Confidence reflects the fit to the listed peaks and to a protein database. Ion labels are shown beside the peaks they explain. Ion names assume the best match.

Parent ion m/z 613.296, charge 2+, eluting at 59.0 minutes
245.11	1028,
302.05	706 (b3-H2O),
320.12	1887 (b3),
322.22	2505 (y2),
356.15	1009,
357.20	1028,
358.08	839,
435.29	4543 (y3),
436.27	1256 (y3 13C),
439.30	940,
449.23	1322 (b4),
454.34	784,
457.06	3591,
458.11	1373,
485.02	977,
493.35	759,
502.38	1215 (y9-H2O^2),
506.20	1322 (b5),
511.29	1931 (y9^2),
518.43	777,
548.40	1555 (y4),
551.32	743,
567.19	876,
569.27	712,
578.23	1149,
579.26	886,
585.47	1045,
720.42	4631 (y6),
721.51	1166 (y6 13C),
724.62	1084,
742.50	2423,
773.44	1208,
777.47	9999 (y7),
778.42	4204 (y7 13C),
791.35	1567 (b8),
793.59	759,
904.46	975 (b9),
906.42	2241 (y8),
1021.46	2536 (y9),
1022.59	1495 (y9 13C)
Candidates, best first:
* GFDEGN[+0.9840]GLLFR - 0.95
Chemical formula: C55H80N14O18 | Calculated mass: 1224.5775 Da | Share of listed intensity explained: 66% | Residues the ladder does not order: G1-F2, N6-G7, F10-R11

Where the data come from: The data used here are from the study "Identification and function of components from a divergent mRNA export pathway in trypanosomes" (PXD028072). The material is from Trypanosoma cruzi Dm28c. Sample conditions: strain: Dm28c; genotype: wild type. Digested with trypsin. Source instrument: LTQ Orbitrap XL ETD. Low-resolution MS/MS; allow 0.5 m/z on fragment masses.